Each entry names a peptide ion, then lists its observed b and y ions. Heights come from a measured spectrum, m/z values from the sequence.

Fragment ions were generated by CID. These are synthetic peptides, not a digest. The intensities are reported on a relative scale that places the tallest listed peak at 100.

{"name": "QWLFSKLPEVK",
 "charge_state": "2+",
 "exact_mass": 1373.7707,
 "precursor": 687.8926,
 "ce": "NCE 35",
 "x": [246.181, 293.184, 315.145, 357.231, 375.224, 428.229, 472.277, 474.282, 500.784, 530.824, 565.306, 575.298, 585.361, 614.840, 623.863, 662.330, 713.456, 790.425, 800.488, 903.509, 947.556, 1000.561, 1060.640, 1129.604, 1228.672, 1246.719],
 "h": [59, 2, 16, 6, 4, 42, 100, 14, 2, 20, 8, 23, 53, 25, 30, 23, 29, 12, 73, 34, 83, 4, 85, 60, 18, 2],
 "ion": ["y2", "y5++", "b2", "y6++", "y3", "b3", "y4", "y8++", "b8++", "y9++", "b9++", "b4", "y5", "b10++", "y10++", "b5", "y6", "b6", "y7", "b7", "y8", "b8", "y9", "b9", "b10", "y10"]}

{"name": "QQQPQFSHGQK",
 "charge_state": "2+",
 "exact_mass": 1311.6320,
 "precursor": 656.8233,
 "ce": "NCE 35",
 "x": [257.124, 332.193, 352.180, 385.183, 416.209, 464.735, 469.252, 482.236, 491.230, 528.765, 556.284, 610.294, 703.352, 757.363, 831.411, 844.395, 928.464, 981.454, 1038.475, 1056.522, 1166.534],
 "h": [21, 10, 2, 28, 1, 27, 12, 6, 2, 15, 20, 33, 17, 3, 2, 3, 100, 5, 4, 21, 2],
 "ion": ["b2", "y3", "y6++", "b3", "y7++", "y8++", "y4", "b4", "b8++", "y9++", "y5", "b5", "y6", "b6", "y7", "b7", "y8", "b8", "b9", "y9", "b10"]}

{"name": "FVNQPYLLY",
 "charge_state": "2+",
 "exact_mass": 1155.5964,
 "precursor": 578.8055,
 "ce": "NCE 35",
 "x": [182.081, 247.144, 295.165, 361.187, 408.249, 489.246, 586.298, 668.365, 749.362, 796.424, 862.446, 910.467, 975.530, 1009.535],
 "h": [58, 10, 31, 3, 13, 62, 3, 6, 7, 3, 31, 4, 100, 1],
 "ion": ["y1", "b2", "y2", "b3", "y3", "b4", "b5", "y5", "b6", "y6", "b7", "y7", "b8", "y8"]}

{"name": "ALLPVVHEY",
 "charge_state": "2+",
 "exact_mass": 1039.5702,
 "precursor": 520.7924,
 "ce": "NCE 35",
 "x": [182.081, 185.128, 274.129, 298.213, 311.124, 323.663, 372.190, 395.265, 428.732, 448.183, 485.274, 494.334, 547.251, 593.402, 646.320, 730.461, 743.372, 856.456, 859.504, 969.540],
 "h": [1, 28, 1, 58, 1, 1, 32, 1, 100, 7, 1, 2, 4, 6, 3, 1, 92, 32, 2, 1],
 "ion": ["y1", "b2", "y4++", "b3", "y2", "y5++", "y6++", "b4", "y7++", "y3", "y8++", "b5", "y4", "b6", "y5", "b7", "y6", "y7", "b8", "y8"]}

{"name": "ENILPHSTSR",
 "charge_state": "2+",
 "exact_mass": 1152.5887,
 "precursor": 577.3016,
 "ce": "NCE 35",
 "x": [175.119, 244.093, 262.151, 294.148, 342.675, 352.690, 357.177, 363.199, 396.206, 399.217, 450.231, 455.759, 470.261, 490.246, 587.290, 684.342, 704.373, 791.405, 797.426, 892.452, 910.510, 979.484, 1024.553],
 "h": [2, 14, 5, 4, 8, 1, 27, 6, 2, 8, 7, 7, 15, 5, 2, 100, 2, 2, 15, 3, 6, 6, 2],
 "ion": ["y1", "b2", "y2", "y5++", "y6++", "b6++", "b3", "y3", "b7++", "y7++", "y4", "y8++", "b4", "b9++", "y5", "y6", "b6", "b7", "y7", "b8", "y8", "b9", "y9"]}

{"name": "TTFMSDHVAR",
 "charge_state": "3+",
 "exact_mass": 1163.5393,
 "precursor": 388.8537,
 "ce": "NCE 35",
 "x": [173.116, 175.119, 203.103, 241.645, 246.156, 299.159, 342.675, 345.224, 350.171, 408.195, 410.668, 481.729, 495.721, 532.253, 597.310, 683.271, 684.342, 815.383],
 "h": [1, 6, 12, 1, 1, 1, 2, 1, 1, 7, 1, 100, 1, 5, 1, 1, 1, 1],
 "ion": ["y3++", "y1", "b2", "y4++", "y2", "y5++", "y6++", "y3", "b3", "y7++", "b7++", "y8++", "b9++", "y9++", "y5", "b6", "y6", "y7"]}

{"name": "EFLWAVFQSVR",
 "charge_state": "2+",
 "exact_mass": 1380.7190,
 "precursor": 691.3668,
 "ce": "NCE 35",
 "x": [274.187, 277.118, 318.677, 361.219, 368.211, 390.202, 489.278, 496.769, 553.311, 576.282, 626.846, 636.346, 647.319, 735.415, 746.387, 806.452, 893.456, 992.531, 1021.514, 1105.615, 1108.546, 1207.615, 1252.684],
 "h": [9, 11, 1, 30, 1, 12, 28, 7, 13, 19, 1, 100, 23, 50, 37, 79, 16, 52, 20, 11, 13, 5, 1],
 "ion": ["y2", "b2", "y5++", "y3", "y6++", "b3", "y4", "y8++", "y9++", "b4", "y10++", "y5", "b5", "y6", "b6", "y7", "b7", "y8", "b8", "y9", "b9", "b10", "y10"]}

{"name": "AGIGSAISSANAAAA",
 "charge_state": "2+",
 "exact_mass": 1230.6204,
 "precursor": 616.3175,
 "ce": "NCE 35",
 "x": [232.129, 242.150, 299.171, 303.166, 386.203, 417.209, 457.241, 488.246, 575.278, 657.357, 662.310, 775.394, 815.426, 929.469, 933.464, 990.485, 1000.506, 1071.543],
 "h": [1, 10, 1, 1, 1, 1, 1, 1, 3, 1, 6, 4, 2, 1, 1, 100, 1, 1],
 "ion": ["y3", "b3", "b4", "y4", "b5", "y5", "b6", "y6", "y7", "b8", "y8", "y9", "b10", "b11", "y11", "y12", "b12", "b13"]}

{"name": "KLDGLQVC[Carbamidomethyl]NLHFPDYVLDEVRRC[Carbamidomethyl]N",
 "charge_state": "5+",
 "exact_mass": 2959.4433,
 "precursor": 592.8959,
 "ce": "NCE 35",
 "x": [179.110, 202.436, 207.621, 225.100, 235.459, 242.186, 264.163, 278.473, 293.091, 303.150, 328.192, 354.510, 357.213, 387.533, 414.235, 449.193, 457.742, 474.719, 475.915, 480.230, 508.266, 514.763, 527.319, 546.608, 571.305, 600.963, 605.294, 639.835, 655.377, 671.680, 704.362, 713.369, 719.841, 753.037, 754.446, 761.895, 768.367, 819.409, 838.093, 841.901, 868.753, 890.127, 900.941, 907.095, 910.431, 914.476, 943.471, 944.790, 948.432, 950.475, 966.973, 1007.017, 1023.994, 1028.519, 1061.516, 1064.530, 1104.010, 1141.603, 1153.544, 1178.586, 1217.573, 1256.636, 1278.662, 1302.626, 1414.702, 1425.731],
 "h": [1, 2, 1, 1, 2, 3, 4, 1, 1, 1, 50, 4, 5, 12, 24, 3, 10, 39, 6, 2, 2, 5, 99, 8, 7, 8, 68, 9, 100, 6, 6, 18, 7, 2, 24, 2, 15, 67, 1, 10, 1, 1, 91, 1, 5, 1, 2, 1, 1, 20, 1, 2, 1, 1, 1, 1, 1, 1, 1, 1, 1, 1, 1, 1, 1, 1],
 "ion": ["b3++", "y4+++", "b4++", "y3++", "y5+++", "b2", "b5++", "y6+++", "y2", "y4++", "b6++", "y8+++", "b3", "y9+++", "b4", "y3", "b8++", "y7++", "b12+++", "y11+++", "b13+++", "b9++", "b5", "b14+++", "b10++", "b15+++", "y4", "b11++", "b6", "b17+++", "y5", "b12++", "y11++", "b19+++", "b7", "b13++", "y12++", "b14++", "b21+++", "y13++", "y21+++", "b22+++", "b15++", "y22+++", "y14++", "b8", "b23+++", "y23+++", "y7", "b16++", "y15++", "b17++", "y16++", "b9", "y8", "b18++", "y17++", "b10", "y18++", "b20++", "y19++", "b21++", "b11", "y21++", "b23++", "b12"]}

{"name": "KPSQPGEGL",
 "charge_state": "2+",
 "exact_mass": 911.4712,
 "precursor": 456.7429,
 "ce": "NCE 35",
 "x": [132.102, 189.123, 226.155, 298.164, 313.187, 318.166, 362.685, 375.187, 391.196, 441.246, 472.240, 538.298, 595.320, 600.299, 687.331, 724.362, 781.384, 784.384],
 "h": [1, 19, 8, 1, 4, 2, 2, 1, 10, 70, 100, 2, 6, 2, 3, 43, 11, 1],
 "ion": ["y1", "y2", "b2", "b6++", "b3", "y3", "b7++", "y4", "b8++", "b4", "y5", "b5", "b6", "y6", "y7", "b7", "b8", "y8"]}

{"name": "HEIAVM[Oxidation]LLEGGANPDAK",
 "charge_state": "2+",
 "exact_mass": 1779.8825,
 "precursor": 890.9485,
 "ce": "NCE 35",
 "x": [267.109, 333.177, 365.180, 380.193, 430.230, 451.230, 462.255, 486.243, 544.273, 550.298, 555.287, 583.797, 615.310, 616.303, 619.316, 672.331, 676.337, 697.334, 701.356, 724.864, 729.353, 782.377, 810.418, 817.896, 822.419, 923.502, 971.479, 1052.544, 1084.563, 1109.566, 1166.587, 1231.599, 1237.625, 1330.667, 1351.667, 1401.704, 1448.720, 1514.788, 1563.747, 1634.784, 1643.831],
 "h": [9, 7, 6, 10, 44, 23, 5, 6, 20, 41, 2, 3, 19, 24, 13, 26, 7, 41, 11, 100, 68, 66, 35, 23, 8, 34, 30, 54, 34, 19, 16, 45, 29, 21, 49, 38, 5, 34, 22, 12, 3],
 "ion": ["b2", "y3", "y8++", "b3", "y4", "b4", "b8++", "y10++", "y5", "b5", "b10++", "b11++", "y6", "y12++", "b12++", "y7", "b13++", "b6", "y14++", "b14++", "y8", "b15++", "b7", "b16++", "y16++", "b8", "y10", "b9", "y11", "b10", "b11", "y12", "b12", "y13", "b13", "y14", "b14", "y15", "b15", "b16", "y16"]}

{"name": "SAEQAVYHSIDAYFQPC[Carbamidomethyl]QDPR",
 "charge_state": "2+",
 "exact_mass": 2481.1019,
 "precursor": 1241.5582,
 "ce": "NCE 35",
 "x": [387.199, 416.178, 487.215, 515.257, 586.283, 601.278, 641.288, 675.288, 718.328, 749.346, 755.343, 772.341, 886.405, 900.399, 904.418, 973.437, 998.455, 1047.468, 1048.463, 1086.521, 1098.002, 1154.502, 1162.524, 1201.548, 1210.531, 1272.585, 1281.568, 1396.595, 1435.649, 1509.679, 1582.717, 1596.711, 1710.776, 1733.770, 1807.829, 1896.833, 1995.902],
 "h": [3, 1, 2, 1, 14, 1, 3, 4, 2, 4, 9, 58, 18, 18, 9, 33, 16, 45, 6, 21, 6, 5, 14, 100, 38, 24, 81, 47, 32, 18, 29, 58, 88, 50, 5, 30, 2],
 "ion": ["y3", "b4", "b5", "y4", "b6", "b11++", "y10++", "y5", "b13++", "b7", "y12++", "y6", "b8", "y7", "b16++", "b9", "y16++", "y8", "b18++", "b10", "y18++", "b20++", "y19++", "b11", "y9", "b12", "y10", "y11", "b13", "y12", "b14", "y13", "b15", "y14", "b16", "y15", "y16"]}

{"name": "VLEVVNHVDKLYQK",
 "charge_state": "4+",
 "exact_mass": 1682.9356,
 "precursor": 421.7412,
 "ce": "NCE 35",
 "x": [138.089, 147.113, 213.160, 219.621, 227.143, 265.485, 275.171, 276.163, 298.508, 340.211, 342.202, 378.549, 396.224, 397.724, 415.231, 416.243, 438.235, 441.271, 445.758, 447.258, 503.272, 513.284, 515.788, 540.339, 551.319, 567.319, 572.809, 622.343, 623.861, 654.382, 671.878, 679.414, 736.399, 791.441, 794.441, 890.509, 893.509, 1005.536],
 "h": [1, 2, 100, 1, 1, 1, 1, 7, 1, 10, 12, 1, 2, 10, 4, 1, 6, 4, 1, 8, 2, 1, 13, 2, 5, 2, 32, 68, 14, 4, 75, 2, 10, 1, 2, 1, 1, 1],
 "ion": ["y2++", "y1", "b2", "y3++", "y5+++", "y6+++", "y2", "y4++", "y7+++", "y5++", "b3", "b10+++", "b7++", "y6++", "y10+++", "b11+++", "y3", "b4", "b8++", "y7++", "b9++", "b13+++", "y8++", "b5", "y4", "b10++", "y9++", "y10++", "b11++", "b6", "y11++", "y5", "y12++", "b7", "y6", "b8", "y7", "b9"]}

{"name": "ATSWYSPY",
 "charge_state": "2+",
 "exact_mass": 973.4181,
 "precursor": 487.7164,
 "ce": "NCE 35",
 "x": [173.092, 182.081, 260.124, 279.134, 366.166, 446.203, 529.229, 609.267, 696.299, 715.309, 793.352, 802.341],
 "h": [2, 8, 2, 90, 100, 41, 35, 87, 39, 1, 14, 1],
 "ion": ["b2", "y1", "b3", "y2", "y3", "b4", "y4", "b5", "b6", "y5", "b7", "y6"]}